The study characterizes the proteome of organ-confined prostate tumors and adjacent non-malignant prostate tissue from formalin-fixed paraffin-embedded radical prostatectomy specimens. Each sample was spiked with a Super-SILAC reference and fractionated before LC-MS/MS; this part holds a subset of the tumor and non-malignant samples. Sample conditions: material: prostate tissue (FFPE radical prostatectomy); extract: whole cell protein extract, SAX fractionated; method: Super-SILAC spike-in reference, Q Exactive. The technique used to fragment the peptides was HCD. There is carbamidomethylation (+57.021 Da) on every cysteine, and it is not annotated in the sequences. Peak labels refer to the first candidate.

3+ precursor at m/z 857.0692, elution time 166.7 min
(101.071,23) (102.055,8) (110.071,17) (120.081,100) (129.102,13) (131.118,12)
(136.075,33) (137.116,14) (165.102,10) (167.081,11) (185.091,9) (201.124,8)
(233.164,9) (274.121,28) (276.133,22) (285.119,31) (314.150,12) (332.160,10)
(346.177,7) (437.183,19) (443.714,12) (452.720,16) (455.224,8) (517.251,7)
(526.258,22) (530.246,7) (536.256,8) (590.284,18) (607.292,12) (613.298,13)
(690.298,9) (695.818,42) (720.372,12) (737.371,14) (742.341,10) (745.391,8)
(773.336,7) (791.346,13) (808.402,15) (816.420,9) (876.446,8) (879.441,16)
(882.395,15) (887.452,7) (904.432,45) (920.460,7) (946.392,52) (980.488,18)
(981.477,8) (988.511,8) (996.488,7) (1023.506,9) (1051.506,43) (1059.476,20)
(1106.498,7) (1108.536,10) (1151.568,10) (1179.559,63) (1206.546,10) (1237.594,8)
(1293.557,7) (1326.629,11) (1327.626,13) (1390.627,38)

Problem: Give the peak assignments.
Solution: y2 at 285.12, y4 at 455.22, y5 at 526.26, y6 at 613.30, y7 at 742.34, y9 at 946.39, y10 at 1059.48, y10^2+ at 530.25, y11 at 1206.55, y13 at 1390.63, y13^2+ at 695.82, b5 at 690.30, b6 at 791.35, b7 at 904.43, b7^2+ at 452.72, b8 at 1051.51, b9 at 1179.56, b9^2+ at 590.28, y9-64 at 882.40, y13-64 at 1326.63, b6-18 at 773.34, b7-18^2+ at 443.71, b8-18^2+ at 517.25, a8 at 1023.51, a9 at 1151.57, int. PS-18 at 167.08, int. PS at 185.09, int. FQ at 276.13, int. PSF-18 at 314.15, int. PSF at 332.16, Imm-Q at 101.07, Imm-E at 102.06, Imm-H at 110.07, Imm-F at 120.08, y13-64 isotope at 1327.63

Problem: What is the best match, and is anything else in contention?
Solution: FRCPETLFQPSFIGM(ox)ESAGIHE
Estimated probability: 0.99

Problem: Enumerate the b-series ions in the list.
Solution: b5, b6, b7, b8 and b9.